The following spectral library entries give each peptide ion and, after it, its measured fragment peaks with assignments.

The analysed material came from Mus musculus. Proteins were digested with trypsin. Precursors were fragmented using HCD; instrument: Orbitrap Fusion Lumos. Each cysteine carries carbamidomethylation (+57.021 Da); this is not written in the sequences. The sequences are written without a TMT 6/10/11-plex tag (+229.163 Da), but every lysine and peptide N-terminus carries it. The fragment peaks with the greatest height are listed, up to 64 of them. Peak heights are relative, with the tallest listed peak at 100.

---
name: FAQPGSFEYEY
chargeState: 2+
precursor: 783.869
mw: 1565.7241
MZ: [120.081,133.043,136.076,159.091,175.119,178.305,178.311,182.081,185.092,207.112,224.103,227.102,230.113,230.170,235.107,241.064,242.113,243.134,246.145,247.107,248.180,252.097,265.118,277.118,293.113,294.180,318.087,326.171,333.188,343.253,349.243,361.186,376.275,377.238,400.274,420.280,440.250,448.275,465.302,490.229,513.357,518.225,525.275,547.340,548.339,570.380,576.299,576.334,636.891,730.407,789.446,799.428,817.440,936.512,942.544,964.510,972.475,1016.593,1065.554,1093.549,1099.630,1127.631,1406.661,1450.491]
abundance: [15.6,3.7,26.4,8.3,4.9,11.6,14.0,12.7,3.6,5.5,15.4,3.4,4.6,51.6,5.0,3.8,6.1,3.4,3.7,24.3,15.4,3.6,18.2,17.2,28.8,8.1,3.8,3.4,4.3,3.8,5.6,3.5,9.2,21.2,6.1,11.4,21.1,49.4,14.8,4.6,5.9,3.9,3.7,4.4,21.9,10.9,3.5,100.0,4.0,18.2,11.5,30.8,32.3,8.6,4.9,11.3,3.5,6.0,10.6,24.1,6.3,6.9,3.7,3.8]
ion: ["immonium F",null,"immonium Y",null,null,null,null,"y1",null,"SF-CO internal","PGS-H2O internal",null,null,"cleaved tag","SF internal",null,"PGS internal",null,null,null,null,null,null,"FE internal","y2-H2O",null,null,null,null,null,"a1",null,null,"b1",null,"a2",null,"b2",null,null,null,"PGSFE internal",null,null,"a3",null,null,"b3",null,"b5","a6","b6-H2O","b6","a7",null,"b7",null,null,"a8","b8",null,null,null,null]
Reliability: 99%

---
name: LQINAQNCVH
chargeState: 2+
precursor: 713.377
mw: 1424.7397
MZ: [110.071,136.076,156.077,169.061,175.119,176.488,178.307,185.092,188.159,195.087,215.138,224.460,226.118,227.736,230.170,230.845,245.076,248.181,255.145,280.969,281.087,285.071,288.111,292.701,301.207,306.119,313.557,314.145,315.259,324.130,343.253,376.275,385.243,415.176,423.198,443.317,448.779,471.313,471.338,473.328,556.402,583.227,583.525,584.395,608.370,633.421,672.375,674.392,698.439,740.899,769.479,786.505,869.541,880.506,897.537,966.550,979.011,1011.578,1027.317,1036.483,1037.481,1080.598,1143.612,1171.608]
abundance: [12.5,5.5,88.8,5.3,8.3,5.5,37.8,6.7,10.1,8.0,6.5,5.5,6.5,5.3,100.0,5.6,6.7,15.7,18.1,5.6,6.7,5.9,6.7,6.8,6.5,8.7,7.0,6.4,20.9,8.1,24.7,12.1,13.1,10.1,5.8,10.5,9.0,65.3,9.4,41.2,15.2,7.0,8.0,40.7,6.4,6.6,12.4,8.7,77.4,6.5,31.8,14.1,11.0,7.0,30.5,8.1,7.0,23.3,6.8,11.1,28.9,16.1,22.4,9.6]
ion: ["immonium H",null,"y1",null,null,null,null,null,null,null,null,null,null,null,"cleaved tag",null,null,null,"y2",null,null,null,null,null,null,null,null,"NAQ internal","a1",null,"b1",null,null,"y3",null,"a2",null,"b2",null,null,"a3",null,null,"b3",null,null,null,null,"b4",null,"b5",null,"a6","b6-NH3","b6",null,null,"b7",null,null,null,null,"a8","b8"]
Reliability: 99%

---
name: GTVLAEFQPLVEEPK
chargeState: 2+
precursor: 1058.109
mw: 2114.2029
MZ: [178.305,178.312,183.149,186.152,187.080,188.159,198.076,201.087,201.123,209.092,211.144,229.173,230.170,252.513,259.107,259.197,276.134,287.192,294.181,310.212,314.171,318.213,330.271,339.203,344.213,360.245,376.276,387.165,388.239,411.259,415.286,421.245,443.281,445.942,459.312,473.328,487.308,536.305,565.068,572.397,584.360,600.391,602.372,643.433,671.428,731.413,772.477,800.471,830.484,837.008,884.498,919.545,920.544,947.540,964.566,1040.618,1041.620,1047.602,1075.596,1246.613,1275.652,1318.935,1349.805,1365.024]
abundance: [12.9,5.4,9.0,4.2,2.8,5.3,4.4,7.1,2.8,3.5,10.4,2.8,51.7,3.0,3.3,3.5,6.0,14.8,2.9,6.2,2.9,6.9,3.4,3.0,7.3,23.2,23.2,4.9,46.6,3.3,4.9,3.2,5.5,3.2,29.6,100.0,58.8,4.0,2.9,14.1,7.4,59.8,7.9,5.3,38.6,11.4,12.3,56.7,3.9,2.9,3.3,8.4,8.5,21.1,9.7,9.5,9.8,9.1,20.4,3.4,3.2,3.2,3.2,3.5]
ion: [null,null,"PL-CO internal",null,null,null,null,"AE internal","TV internal",null,"PL internal",null,"cleaved tag",null,null,"a1","FQ internal","b1",null,"PLV internal","LAE internal",null,null,"QPL internal",null,"a2","y1",null,"b2",null,null,null,null,null,"a3","y2","b3",null,null,"a4","y3-H2O","b4","y3","a5","b5","y4","a6","b6","y5",null,null,"a7","a7 M+1","b7",null,"y7","y7 M+1","a8","b8",null,null,null,null,null]
Reliability: 99%

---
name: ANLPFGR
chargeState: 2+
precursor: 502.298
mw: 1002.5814
MZ: [158.092,159.092,175.119,178.307,188.159,215.113,217.133,221.095,230.170,232.140,239.106,245.128,248.181,273.212,287.191,301.207,302.150,315.259,319.176,331.218,343.254,362.182,372.281,376.275,387.255,400.275,415.250,416.229,444.302,456.338,459.235,476.261,489.359,491.302,497.328,500.339,513.358,515.339,528.334,560.396,584.396,586.339,589.344,604.386,628.387,628.423,646.397,657.375,661.444,662.332,703.387,744.459,772.454,774.425,774.490,775.415,830.470,831.446,845.462,845.529,846.460,846.528,848.538,849.467]
abundance: [9.2,5.6,40.4,5.2,7.1,7.5,10.3,26.1,100.0,5.3,8.5,9.7,15.7,10.1,9.8,14.0,5.6,10.9,6.3,5.7,11.7,5.7,6.1,46.7,6.0,17.5,56.6,8.2,9.0,5.2,28.5,20.6,9.0,8.3,5.0,33.1,5.2,9.6,81.4,7.7,9.7,8.5,6.7,6.3,24.7,5.5,8.6,6.4,8.5,5.0,16.1,9.6,10.3,11.0,8.2,5.9,7.6,5.1,16.9,10.8,59.3,24.9,20.0,35.3]
ion: ["y1-NH3",null,"y1",null,null,"y2-NH3",null,null,"cleaved tag","y2",null,null,null,"a1",null,"b1","PFG internal",null,null,null,null,"y3-NH3",null,null,"a2",null,"b2",null,null,null,"y4-NH3","y4",null,null,null,"a3",null,null,"b3",null,null,null,"y5",null,null,null,null,null,null,null,"y6","a5","b5",null,null,null,null,null,null,null,null,null,null,null]
Reliability: 95%

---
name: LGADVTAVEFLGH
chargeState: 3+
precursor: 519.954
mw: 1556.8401
MZ: [110.071,132.081,133.061,136.076,145.061,156.077,159.092,159.096,170.060,173.056,178.308,184.071,187.086,190.082,195.087,201.123,213.098,216.113,226.081,227.081,229.118,230.170,241.093,244.108,245.091,259.103,271.103,285.134,286.117,301.129,313.129,326.181,331.140,339.166,342.108,342.156,343.140,343.254,359.135,360.167,370.150,373.146,376.161,384.726,388.161,400.275,416.234,471.312,473.250,474.282,502.204,503.188,563.301,586.339,602.293,602.340,685.407,691.359,701.360,768.444,773.405,786.455,805.402,857.491]
abundance: [1.7,1.7,2.2,2.2,2.7,8.0,100.0,1.4,3.5,5.9,3.0,3.0,22.4,10.1,2.4,1.5,13.4,3.8,1.4,7.2,2.3,2.8,1.3,22.5,1.7,2.4,5.0,3.2,1.5,2.9,3.0,3.2,20.3,2.8,5.0,1.6,2.2,1.3,20.3,1.8,1.9,13.4,11.7,2.6,34.9,2.1,3.3,4.9,3.0,2.9,3.1,1.4,3.6,34.8,2.1,3.5,6.3,3.8,1.4,4.8,1.4,2.5,3.6,1.9]
ion: ["immonium H",null,null,null,null,"y1",null,null,null,null,null,null,null,null,"y2-H2O",null,"y2",null,null,null,null,"cleaved tag",null,null,null,null,null,null,null,null,null,"y3",null,null,null,null,null,"b1",null,null,null,null,null,null,null,"b2",null,"b3","y4",null,null,null,null,"b4","y5",null,"b5",null,"y6","b6-H2O",null,"b6",null,"b7"]
Reliability: 99%

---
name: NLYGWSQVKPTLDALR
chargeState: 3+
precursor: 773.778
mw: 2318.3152
MZ: [157.134,158.092,159.092,175.119,185.128,188.160,212.103,216.098,230.170,248.180,271.176,273.212,316.218,344.213,345.104,359.240,386.260,419.291,427.219,428.297,429.302,457.297,474.266,482.829,487.820,496.826,498.256,528.371,592.365,620.360,641.454,672.423,677.381,753.944,754.446,754.536,758.416,767.942,768.442,784.477,785.449,835.465,837.575,850.991,863.461,915.524,932.468,950.493,981.048,981.548,1045.562,1046.083,1073.590,1078.548,1081.600,1082.103,1142.709,1177.621,1201.684,1456.867,1457.873,1543.845,1700.971,1706.907]
abundance: [5.3,6.9,14.3,49.1,5.2,9.7,9.0,5.0,100.0,5.0,6.9,5.2,15.9,59.5,6.9,78.8,7.5,9.6,8.3,6.2,25.5,41.2,7.1,17.7,5.9,12.7,5.2,9.3,8.3,29.1,8.4,7.0,36.5,5.7,10.0,6.0,6.1,18.8,23.5,10.4,48.9,13.9,7.0,5.9,15.2,6.4,9.8,12.8,11.0,23.2,11.7,5.1,8.2,14.6,10.8,19.1,9.9,10.0,8.0,6.1,6.6,5.4,5.9,6.7]
ion: ["AL-CO internal","y1-NH3","immonium W","y1","AL internal",null,null,"SQ internal","cleaved tag",null,"y2-NH3",null,"a1","b1",null,"y3",null,null,"PTLD internal",null,"a2","b2","y4",null,null,null,"PTLDA internal",null,"a3","b3",null,"SQVK internal","b4",null,null,null,null,"b9²⁺","b9²⁺ M+1",null,"y7","a5",null,null,"b5",null,null,"b6","b13²⁺","b13²⁺ M+1",null,null,null,"b7",null,null,"y8","b8",null,"y11","y11 M+1",null,null,null]
Reliability: 99%